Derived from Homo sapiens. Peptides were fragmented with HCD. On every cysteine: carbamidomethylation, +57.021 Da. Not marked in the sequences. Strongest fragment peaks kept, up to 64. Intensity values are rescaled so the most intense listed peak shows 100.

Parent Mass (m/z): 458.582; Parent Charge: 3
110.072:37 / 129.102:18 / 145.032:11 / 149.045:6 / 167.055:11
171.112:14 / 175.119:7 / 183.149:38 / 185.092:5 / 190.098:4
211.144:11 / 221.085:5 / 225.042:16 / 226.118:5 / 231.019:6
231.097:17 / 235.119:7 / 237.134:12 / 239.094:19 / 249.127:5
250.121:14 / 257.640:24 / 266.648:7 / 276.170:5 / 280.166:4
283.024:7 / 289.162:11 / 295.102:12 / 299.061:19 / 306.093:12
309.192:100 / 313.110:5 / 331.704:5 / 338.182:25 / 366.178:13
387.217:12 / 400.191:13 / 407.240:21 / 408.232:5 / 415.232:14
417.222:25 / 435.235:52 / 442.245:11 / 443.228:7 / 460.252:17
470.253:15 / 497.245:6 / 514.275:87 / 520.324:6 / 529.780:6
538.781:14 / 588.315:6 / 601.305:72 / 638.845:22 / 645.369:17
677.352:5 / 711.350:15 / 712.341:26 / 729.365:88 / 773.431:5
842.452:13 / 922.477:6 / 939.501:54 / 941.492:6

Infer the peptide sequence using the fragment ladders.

The precursor at m/z 458.582, charge 3+, has a neutral mass of 1372.724 Da.

y-ion ladder, read starting at the C-terminus, from H2O plus a proton (19.018):
y1 175.119: +156.101 = R
y2 289.162: +114.043 = N
y3 417.222: +128.060 = Q
y4 514.275: +97.053 = P
y5 601.305: +87.030 = S
y6 729.365: +128.060 = Q
y7 842.452: +113.087 = L/I
y8 939.501: +97.049 = P
Final y -> MH+: 434.23 = unidentified residues

Series: b; read from: N-terminus; start: a proton (1.007):
b 435.235: +434.228 = unidentified residues
b 645.369: +210.134 = tentatively L/I + P, order unknown
b 773.431: +128.062 = Q

These steps get as far as [434.228 Da]PLQSPQNR, leaving the gaps open. Read L as L or I.

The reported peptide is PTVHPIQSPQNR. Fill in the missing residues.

434.228 = PTVH (calculated 434.228)
Peptide mass: 1372.721 Da (calculated).

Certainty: 0.99
Matched peaks:
- 175.119: y1
- 289.162: y2
- 417.222: y3
- 514.275: y4
- 257.640: y4^2
- 601.305: y5
- 729.365: y6
- 842.452: y7
- 939.501: y8
- 470.253: y8^2
- 538.781: y9^2
- 588.315: y10^2
- 638.845: y11^2
- 435.235: b4
- 266.648: b5^2
- 645.369: b6
- 773.431: b7
- 387.217: b7^2
- 400.191: y3-NH3
- 497.245: y4-NH3
- 249.127: y4-NH3^2
- 711.350: y6-H2O
- 712.341: y6-NH3
- 922.477: y8-NH3
- 529.780: y9-H2O^2
- 280.166: b3-H2O
- 171.112: a2
- 407.240: a4
- 183.149: PI-CO internal
- 185.092: SP internal
- 211.144: PI internal
- 226.118: PQ internal
- 235.119: HP internal
- 237.134: VH internal
- 338.182: TVH internal
- 110.072: Imm-H